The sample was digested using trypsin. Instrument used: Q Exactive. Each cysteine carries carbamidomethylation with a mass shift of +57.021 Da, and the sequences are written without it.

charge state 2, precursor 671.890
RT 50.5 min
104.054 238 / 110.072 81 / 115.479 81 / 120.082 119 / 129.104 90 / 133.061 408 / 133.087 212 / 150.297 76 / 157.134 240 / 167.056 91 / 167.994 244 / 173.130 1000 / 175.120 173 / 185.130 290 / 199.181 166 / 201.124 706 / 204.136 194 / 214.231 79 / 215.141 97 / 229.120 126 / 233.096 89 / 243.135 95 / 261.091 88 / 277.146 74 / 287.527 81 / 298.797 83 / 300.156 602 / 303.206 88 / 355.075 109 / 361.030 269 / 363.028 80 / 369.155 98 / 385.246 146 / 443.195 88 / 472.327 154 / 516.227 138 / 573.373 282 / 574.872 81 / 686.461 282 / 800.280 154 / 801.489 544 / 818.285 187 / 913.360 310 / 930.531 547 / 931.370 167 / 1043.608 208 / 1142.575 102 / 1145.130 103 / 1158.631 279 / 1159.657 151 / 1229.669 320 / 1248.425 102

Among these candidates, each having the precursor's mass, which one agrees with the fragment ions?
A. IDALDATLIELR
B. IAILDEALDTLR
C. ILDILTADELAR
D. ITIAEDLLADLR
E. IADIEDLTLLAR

E, namely IADIEDLTLLAR.

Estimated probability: 0.99
Peak labels:
y1: 175.120
y4: 472.327
y5: 573.373
y6: 686.461
y7: 801.489
y8: 930.531
y9: 1043.608
y10: 1158.631
y11: 1229.669
b2: 185.130
b3: 300.156
a2: 157.134